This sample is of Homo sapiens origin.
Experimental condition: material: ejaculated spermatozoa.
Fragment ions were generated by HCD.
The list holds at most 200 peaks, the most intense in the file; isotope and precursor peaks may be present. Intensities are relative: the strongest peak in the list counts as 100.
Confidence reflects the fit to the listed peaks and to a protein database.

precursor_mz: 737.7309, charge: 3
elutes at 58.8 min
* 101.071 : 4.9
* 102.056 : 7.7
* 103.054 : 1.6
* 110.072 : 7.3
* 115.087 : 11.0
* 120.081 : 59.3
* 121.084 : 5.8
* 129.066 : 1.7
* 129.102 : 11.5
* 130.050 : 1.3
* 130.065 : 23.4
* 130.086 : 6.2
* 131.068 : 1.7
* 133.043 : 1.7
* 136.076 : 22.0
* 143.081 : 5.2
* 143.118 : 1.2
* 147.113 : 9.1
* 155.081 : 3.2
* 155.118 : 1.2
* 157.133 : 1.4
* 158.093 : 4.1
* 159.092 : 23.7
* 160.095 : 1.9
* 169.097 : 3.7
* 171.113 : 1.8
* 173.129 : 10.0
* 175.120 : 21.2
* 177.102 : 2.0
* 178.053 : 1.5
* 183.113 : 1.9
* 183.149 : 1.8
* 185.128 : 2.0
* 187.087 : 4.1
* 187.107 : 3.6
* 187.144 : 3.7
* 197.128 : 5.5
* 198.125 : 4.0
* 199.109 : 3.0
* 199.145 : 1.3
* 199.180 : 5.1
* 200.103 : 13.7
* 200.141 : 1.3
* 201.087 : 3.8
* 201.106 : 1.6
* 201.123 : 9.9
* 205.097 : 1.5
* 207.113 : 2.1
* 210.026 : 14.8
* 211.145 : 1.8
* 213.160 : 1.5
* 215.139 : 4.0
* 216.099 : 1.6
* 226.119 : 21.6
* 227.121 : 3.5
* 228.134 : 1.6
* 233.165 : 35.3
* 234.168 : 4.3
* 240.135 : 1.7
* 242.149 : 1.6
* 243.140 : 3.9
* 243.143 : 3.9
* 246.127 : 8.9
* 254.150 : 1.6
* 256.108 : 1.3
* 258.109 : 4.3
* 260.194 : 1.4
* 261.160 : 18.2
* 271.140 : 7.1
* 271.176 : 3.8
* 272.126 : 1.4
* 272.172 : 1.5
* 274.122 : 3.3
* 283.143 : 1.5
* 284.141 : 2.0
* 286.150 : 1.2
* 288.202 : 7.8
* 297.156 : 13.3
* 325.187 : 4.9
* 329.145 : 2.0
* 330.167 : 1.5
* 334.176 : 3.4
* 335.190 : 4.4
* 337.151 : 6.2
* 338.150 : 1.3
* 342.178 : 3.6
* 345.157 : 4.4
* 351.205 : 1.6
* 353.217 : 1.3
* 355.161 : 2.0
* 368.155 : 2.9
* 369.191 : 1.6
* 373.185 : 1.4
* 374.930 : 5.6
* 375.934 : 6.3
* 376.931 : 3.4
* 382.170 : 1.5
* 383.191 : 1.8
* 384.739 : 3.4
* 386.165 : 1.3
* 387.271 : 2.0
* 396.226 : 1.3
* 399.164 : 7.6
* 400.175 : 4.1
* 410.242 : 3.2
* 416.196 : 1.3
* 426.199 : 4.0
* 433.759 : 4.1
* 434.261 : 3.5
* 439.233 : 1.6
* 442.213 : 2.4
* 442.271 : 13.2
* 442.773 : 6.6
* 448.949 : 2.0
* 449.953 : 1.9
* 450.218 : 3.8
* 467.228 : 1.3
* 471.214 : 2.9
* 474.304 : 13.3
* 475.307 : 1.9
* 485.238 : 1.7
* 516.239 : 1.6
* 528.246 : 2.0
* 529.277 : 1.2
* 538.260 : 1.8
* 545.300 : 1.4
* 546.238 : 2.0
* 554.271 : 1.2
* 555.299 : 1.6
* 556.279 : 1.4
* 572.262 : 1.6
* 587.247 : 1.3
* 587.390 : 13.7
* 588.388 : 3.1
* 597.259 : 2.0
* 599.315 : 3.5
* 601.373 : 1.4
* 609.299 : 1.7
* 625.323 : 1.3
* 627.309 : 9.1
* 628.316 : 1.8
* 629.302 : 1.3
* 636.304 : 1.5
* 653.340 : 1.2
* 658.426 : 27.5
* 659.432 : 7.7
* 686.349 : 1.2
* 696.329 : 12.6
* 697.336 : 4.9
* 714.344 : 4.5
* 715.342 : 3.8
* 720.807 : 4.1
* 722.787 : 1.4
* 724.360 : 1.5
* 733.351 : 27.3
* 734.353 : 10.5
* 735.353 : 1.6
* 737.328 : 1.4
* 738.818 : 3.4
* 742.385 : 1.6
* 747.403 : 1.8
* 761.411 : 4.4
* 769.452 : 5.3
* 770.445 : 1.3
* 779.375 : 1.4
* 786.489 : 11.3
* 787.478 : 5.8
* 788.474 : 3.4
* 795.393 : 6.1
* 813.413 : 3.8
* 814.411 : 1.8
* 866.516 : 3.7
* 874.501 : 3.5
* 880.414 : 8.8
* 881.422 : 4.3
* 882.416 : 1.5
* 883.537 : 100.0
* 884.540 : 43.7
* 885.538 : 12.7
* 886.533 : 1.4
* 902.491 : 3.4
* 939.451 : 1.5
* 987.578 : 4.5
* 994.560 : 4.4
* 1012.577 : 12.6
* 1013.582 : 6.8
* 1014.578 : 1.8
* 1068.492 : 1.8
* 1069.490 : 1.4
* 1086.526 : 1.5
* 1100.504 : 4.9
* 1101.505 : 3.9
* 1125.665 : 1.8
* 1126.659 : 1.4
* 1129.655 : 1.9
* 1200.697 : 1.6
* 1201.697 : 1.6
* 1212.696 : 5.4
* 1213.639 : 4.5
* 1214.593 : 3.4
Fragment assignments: 175.120 is y1 | 288.202 is y2 | 387.271 is y3 | 474.304 is y4 | 587.390 is y5 | 658.426 is y6 | 786.489 is y7 | 883.537 is y8 | 442.271 is y8²⁺ | 1012.577 is y9 | 1125.665 is y10 | 1212.696 is y11 | 143.081 is b2 | 200.103 is b3 | 271.140 is b4 | 342.178 is b5 | 471.214 is b6 | 528.246 is b7 | 627.309 is b8 | 714.344 is b9 | 813.413 is b10 | 1086.526 is b12 | 158.093 is y1-NH3 | 271.176 is y2-NH3 | 769.452 is y7-NH3 | 384.739 is y7-H2O²⁺ | 866.516 is y8-NH3 | 433.759 is y8-NH3²⁺ | 994.560 is y9-H2O | 609.299 is b8-H2O | 696.329 is b9-H2O | 795.393 is b10-H2O | 115.087 is a2 | 243.143 is a4 | 599.315 is a8 | 686.349 is a9 | 129.066 is internal-AG | 157.133 is internal-AL-CO | 169.097 is internal-VS-H2O | 173.129 is internal-SL-CO | 183.113 is internal-SL-H2O | 185.128 is internal-AL | 187.107 is internal-VS | 198.125 is internal-PQ-CO | 201.087 is internal-AE | 201.123 is internal-SL | 213.160 is internal-VL | 226.119 is internal-PQ | 258.109 is internal-AEG | 272.126 is internal-AAE | 297.156 is internal-PQA | 329.145 is internal-GAAE | 330.167 is internal-SLE | 337.151 is internal-EPQ-H2O | 355.161 is internal-EPQ | 373.185 is internal-SVW | 410.242 is internal-PQAL | 426.199 is internal-EPQA | 101.071 is Imm-Q | 102.056 is Imm-E | 159.092 is Imm-W | 160.095 is Imm-W isotope | 201.106 is b3 isotope | 227.121 is internal-PQ isotope | 434.261 is y8-NH3²⁺ isotope | 442.773 is y8²⁺ isotope | 475.307 is y4 isotope | 588.388 is y5 isotope | 628.316 is b8 isotope | 659.432 is y6 isotope | 697.336 is b9-H2O isotope | 715.342 is b9 isotope | 814.411 is b10 isotope | 884.540 is y8 isotope | 885.538 is y8 2nd isotope | 1013.582 is y9 isotope | 1014.578 is y9 2nd isotope | 1126.659 is y10 isotope
Putative peptide: AAGAAEGVSVWSLEPQALSVLR
Probability: 99%
Modified residues: none | Elemental formula: C98H159N27O31 | Error: +0.6 ppm | Share of listed intensity explained: 53% | Protein: Glycerol kinase 2 (GK2, Q14410) | Residues: 462-483 | Neutral mass: 2210.171 Da | Order not fixed by the main ion series: none